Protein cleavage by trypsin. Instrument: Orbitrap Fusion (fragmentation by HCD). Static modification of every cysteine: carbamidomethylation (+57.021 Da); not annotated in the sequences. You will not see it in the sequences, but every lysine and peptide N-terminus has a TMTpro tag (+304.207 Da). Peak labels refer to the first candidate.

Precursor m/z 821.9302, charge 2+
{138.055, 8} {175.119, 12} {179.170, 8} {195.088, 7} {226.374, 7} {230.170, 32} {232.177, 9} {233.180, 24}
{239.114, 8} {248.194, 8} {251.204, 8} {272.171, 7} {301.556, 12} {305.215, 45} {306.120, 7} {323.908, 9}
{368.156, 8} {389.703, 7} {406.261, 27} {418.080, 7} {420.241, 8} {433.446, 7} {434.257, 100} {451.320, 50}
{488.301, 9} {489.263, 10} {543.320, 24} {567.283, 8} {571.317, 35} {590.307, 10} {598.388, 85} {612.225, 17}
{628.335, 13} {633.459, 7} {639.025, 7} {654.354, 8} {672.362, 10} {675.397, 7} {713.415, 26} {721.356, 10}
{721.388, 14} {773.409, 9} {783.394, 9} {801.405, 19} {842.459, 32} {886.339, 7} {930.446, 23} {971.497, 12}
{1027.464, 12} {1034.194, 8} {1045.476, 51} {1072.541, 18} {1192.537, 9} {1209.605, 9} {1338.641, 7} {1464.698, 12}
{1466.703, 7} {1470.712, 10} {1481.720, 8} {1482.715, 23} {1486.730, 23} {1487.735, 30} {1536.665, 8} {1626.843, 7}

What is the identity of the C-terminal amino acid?
K, that is, lysine.

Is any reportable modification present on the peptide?
No modification to report.

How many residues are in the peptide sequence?
Length: 8 residues.

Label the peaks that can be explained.
- 451.32: y1 +K
- 598.39: y2 +F
- 713.42: y3 +D
- 842.46: y4 +E
- 971.50: y5 +E
- 1072.54: y6 +T
- 1209.61: y7 +H
- 434.26: b1 +E
- 571.32: b2 +H
- 672.36: b3 +T
- 801.41: b4 +E
- 930.45: b5 +E
- 1045.48: b6 +D
- 1192.54: b7 +F
- 654.35: b3-H2O
- 783.39: b4-H2O
- 1027.46: b6-H2O
- 406.26: a1
- 543.32: a2
- 773.41: a4
- 239.11: internal-HT
- 368.16: internal-HTE
- 305.22: intact tag

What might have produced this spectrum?
EHTEEDFK 0.99

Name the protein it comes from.
Mitochondrial ribosomal protein L48 (Mrpl48, A0ABK0LPD6), residues 340 to 347.